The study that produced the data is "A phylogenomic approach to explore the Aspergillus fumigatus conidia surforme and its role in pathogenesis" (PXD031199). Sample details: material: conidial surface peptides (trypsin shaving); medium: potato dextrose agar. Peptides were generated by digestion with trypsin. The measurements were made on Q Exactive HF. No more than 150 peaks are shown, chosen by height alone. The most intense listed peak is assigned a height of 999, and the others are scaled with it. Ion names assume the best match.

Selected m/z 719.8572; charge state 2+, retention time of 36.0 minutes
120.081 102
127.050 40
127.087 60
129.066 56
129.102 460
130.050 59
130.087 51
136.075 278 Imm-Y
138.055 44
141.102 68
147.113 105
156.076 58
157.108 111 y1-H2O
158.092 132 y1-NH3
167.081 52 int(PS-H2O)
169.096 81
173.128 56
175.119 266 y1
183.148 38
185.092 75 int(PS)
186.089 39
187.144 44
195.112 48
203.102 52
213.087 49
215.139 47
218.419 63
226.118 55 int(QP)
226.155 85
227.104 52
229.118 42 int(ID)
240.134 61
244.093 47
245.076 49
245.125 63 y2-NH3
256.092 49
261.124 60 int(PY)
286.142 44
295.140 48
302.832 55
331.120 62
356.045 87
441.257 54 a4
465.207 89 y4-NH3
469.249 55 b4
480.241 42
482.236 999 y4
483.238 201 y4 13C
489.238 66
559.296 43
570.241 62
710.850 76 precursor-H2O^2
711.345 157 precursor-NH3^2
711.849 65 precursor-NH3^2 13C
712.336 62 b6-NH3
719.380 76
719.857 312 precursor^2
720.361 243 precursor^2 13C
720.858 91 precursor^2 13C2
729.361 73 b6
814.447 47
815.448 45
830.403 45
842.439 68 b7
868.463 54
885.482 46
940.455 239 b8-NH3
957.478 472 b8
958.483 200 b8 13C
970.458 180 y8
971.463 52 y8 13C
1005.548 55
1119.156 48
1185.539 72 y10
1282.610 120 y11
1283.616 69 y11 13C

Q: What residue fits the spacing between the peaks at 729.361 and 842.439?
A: A residue mass of 113.084, that of leucine or isoleucine (L/I), matches the observed gap of 113.078.

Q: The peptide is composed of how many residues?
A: The peptide has 12 residues.

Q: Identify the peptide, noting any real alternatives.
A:
1. RPSQPYIDYGSR (0.99)